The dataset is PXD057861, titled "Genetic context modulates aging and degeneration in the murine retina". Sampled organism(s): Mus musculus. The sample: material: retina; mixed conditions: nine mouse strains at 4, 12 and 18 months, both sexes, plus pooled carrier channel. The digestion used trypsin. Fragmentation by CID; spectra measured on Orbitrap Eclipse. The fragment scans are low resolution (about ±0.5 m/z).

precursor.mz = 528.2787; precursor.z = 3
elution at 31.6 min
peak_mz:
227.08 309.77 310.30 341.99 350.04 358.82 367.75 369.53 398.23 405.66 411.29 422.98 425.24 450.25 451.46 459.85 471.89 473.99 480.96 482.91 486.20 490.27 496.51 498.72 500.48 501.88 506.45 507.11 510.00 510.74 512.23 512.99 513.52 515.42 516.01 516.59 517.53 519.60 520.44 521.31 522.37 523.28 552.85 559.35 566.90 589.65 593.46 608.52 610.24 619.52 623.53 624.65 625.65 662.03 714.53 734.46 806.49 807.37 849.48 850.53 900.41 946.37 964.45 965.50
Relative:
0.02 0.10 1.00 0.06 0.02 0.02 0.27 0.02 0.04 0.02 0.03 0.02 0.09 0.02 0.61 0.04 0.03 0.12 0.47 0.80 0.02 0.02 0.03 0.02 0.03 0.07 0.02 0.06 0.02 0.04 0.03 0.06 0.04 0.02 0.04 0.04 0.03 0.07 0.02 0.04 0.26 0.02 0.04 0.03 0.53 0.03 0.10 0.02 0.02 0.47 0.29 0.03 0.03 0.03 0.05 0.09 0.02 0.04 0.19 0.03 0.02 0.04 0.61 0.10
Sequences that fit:
1) LM[Oxidation]HPQPEDPAK[TMTpro], very high, 98%
PTMs: oxidation on M2 and a TMTpro tag on K11 | Theoretical neutral mass: 1581.8146 Da | Explained intensity: 77% | Cleavages seen: 6 of 10 | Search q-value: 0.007 | Source protein: S-arrestin (Sag, P20443) | Species: Mus musculus | Precursor neutral mass: 1581.814 Da
Assignments:
y1 451.46
y3 619.52
y3^2+ 310.30
y4 734.46
y4^2+ 367.75
y6^2+ 480.96
y8^2+ 593.46
y9^2+ 662.03
b3 398.23
b5 623.53
b7 849.48
b7^2+ 425.24
b8 964.45
b8^2+ 482.91
b10^2+ 566.90
b8-H2O^2+ 473.99
b5 13C 624.65
b7 13C 850.53
b8 13C 965.50